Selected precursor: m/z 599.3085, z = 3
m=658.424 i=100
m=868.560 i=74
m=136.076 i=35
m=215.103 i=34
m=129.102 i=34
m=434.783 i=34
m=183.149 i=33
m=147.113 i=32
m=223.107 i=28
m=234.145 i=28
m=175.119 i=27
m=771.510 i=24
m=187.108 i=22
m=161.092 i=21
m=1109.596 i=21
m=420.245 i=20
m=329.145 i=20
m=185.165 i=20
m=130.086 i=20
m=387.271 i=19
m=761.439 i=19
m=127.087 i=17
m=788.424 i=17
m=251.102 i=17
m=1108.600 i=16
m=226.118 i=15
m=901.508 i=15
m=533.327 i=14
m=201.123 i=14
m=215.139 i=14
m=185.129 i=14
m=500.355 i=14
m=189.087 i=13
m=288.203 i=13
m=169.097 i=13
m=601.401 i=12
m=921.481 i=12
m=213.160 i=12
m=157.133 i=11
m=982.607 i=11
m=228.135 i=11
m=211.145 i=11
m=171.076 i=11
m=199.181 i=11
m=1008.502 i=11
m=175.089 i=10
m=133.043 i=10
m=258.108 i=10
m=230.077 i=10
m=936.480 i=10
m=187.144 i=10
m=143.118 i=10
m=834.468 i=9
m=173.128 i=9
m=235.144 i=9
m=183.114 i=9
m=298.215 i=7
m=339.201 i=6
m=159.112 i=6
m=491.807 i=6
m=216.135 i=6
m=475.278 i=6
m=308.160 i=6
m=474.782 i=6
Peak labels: 147.113: y_1 +K, 234.145: y_2 +S, 420.245: y_4 +SV, 533.327: y_5 +L, 761.439: y_7 +DL, 1008.502: y_9 +SC[Carbamidomethyl], 189.087: b_2 +TS, 129.102: y_1-H2O, 130.086: y_1-NH3, 216.135: y_2-H2O, 171.076: b_2-H2O, 258.108: b_3-H2O, 161.092: a_2, 133.043: Imm-C(cam)
Best candidate: TSSVQALTSC[Carbamidomethyl]DLLSVSK
Certainty: 99%
PTMs: carbamidomethylation on C10 | Elemental formula: C74H130N20O29S | Precursor error: +0.2 ppm | Matched intensity: 22% | Bond coverage: 7 of 16 | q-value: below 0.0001 | Protein match: Cyclic nucleotide-binding domain-containing protein (TRIADDRAFT_55492, B3RV15) | Location: 404-420 | Observed mass: 1794.904 Da

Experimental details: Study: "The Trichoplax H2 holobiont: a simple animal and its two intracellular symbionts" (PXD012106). The sample was prepared from Trichoplax sp. H2. Conditions of this sample: material: whole animals. Enzyme: trypsin. Data were collected with HCD fragmentation on Q Exactive.